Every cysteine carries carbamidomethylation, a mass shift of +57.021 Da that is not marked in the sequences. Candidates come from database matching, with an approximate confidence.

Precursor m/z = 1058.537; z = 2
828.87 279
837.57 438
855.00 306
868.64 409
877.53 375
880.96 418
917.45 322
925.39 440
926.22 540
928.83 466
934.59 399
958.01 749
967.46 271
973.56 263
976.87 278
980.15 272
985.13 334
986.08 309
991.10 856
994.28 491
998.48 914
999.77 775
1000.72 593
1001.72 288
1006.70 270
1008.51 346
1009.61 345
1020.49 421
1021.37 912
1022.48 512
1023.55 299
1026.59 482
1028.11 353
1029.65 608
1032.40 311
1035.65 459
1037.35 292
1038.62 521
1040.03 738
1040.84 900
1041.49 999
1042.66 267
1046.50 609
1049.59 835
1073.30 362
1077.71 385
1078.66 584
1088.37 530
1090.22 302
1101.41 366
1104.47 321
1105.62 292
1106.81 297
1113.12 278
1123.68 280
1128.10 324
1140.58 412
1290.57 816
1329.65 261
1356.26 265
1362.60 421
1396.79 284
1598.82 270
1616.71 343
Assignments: y8 at 1021.37; y11 +IID at 1362.60; y14^2 +PVD at 837.57; y15^2 +S at 880.96; y17^2 +IL at 994.28; b14 at 1616.71; b14-H2O at 1598.82; parent-H2O^2 at 1049.59; y8 isotope at 1022.48
Proposed peptides:
#1 EILSPVDIIDRNNHHNMV [0.99]
PTMs: none | Elemental formula: C90H146N28O29S | Calculated monoisotopic mass: 2115.0531 Da | Explained intensity: 16% | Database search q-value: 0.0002 | Source protein: Phospholipid phosphatase 3 (Plpp3, Q99JY8) | Observed mass: 2115.059 Da | Order not fixed by the main ion series: P5-D7, I8-D10, R11-H14, H15-V18

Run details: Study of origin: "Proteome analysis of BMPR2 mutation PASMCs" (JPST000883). This one is from Mus musculus. Recorded for this sample: material: pulmonary artery smooth muscle cells; genotype: BMPR2 mutant, PERK conditional knockout; treatment: hypoxia. The proteins were cleaved with trypsin. The mass spectrometer used for acquisition was Orbitrap Fusion ETD. Low-resolution MS/MS; allow 0.5 m/z on fragment masses.